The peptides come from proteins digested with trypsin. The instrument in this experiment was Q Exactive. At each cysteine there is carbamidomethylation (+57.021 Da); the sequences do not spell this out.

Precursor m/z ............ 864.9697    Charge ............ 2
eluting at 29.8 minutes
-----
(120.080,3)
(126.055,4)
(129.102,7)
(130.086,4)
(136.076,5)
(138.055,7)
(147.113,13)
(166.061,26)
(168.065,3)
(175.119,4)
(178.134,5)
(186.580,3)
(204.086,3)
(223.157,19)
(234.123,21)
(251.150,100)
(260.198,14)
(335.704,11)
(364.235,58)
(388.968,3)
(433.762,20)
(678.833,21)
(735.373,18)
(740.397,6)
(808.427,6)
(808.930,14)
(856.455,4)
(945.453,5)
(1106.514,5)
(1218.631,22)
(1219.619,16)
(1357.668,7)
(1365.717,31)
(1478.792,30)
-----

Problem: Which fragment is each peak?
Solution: y1+ +K 147.113, y2+ +I 260.198, y10+ 1218.631, y12+ +LF 1478.792, y13++ +H 808.427, b2+ +LH 251.150, b3+ +L 364.235, b11++ 678.833, b12++ +I 735.373, y1-H2O+ 129.102, y1-NH3+ 130.086, a2+ 223.157, p-NH3++ 856.455, immonium F 120.080

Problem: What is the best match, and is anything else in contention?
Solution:
* LHLFSSEQREEIIK, almost certain

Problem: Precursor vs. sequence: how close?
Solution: A theoretical m/z of 864.9676 puts the error at +2.4 ppm.

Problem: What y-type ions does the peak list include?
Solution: y1, y2, y10, y12 and y13.

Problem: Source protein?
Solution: DnaJ heat shock protein family (Hsp40) member C13 (Dnajc13, D4AFX7), residues 179 to 192.

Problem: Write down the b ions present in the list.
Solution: b2, b3, b11 and b12.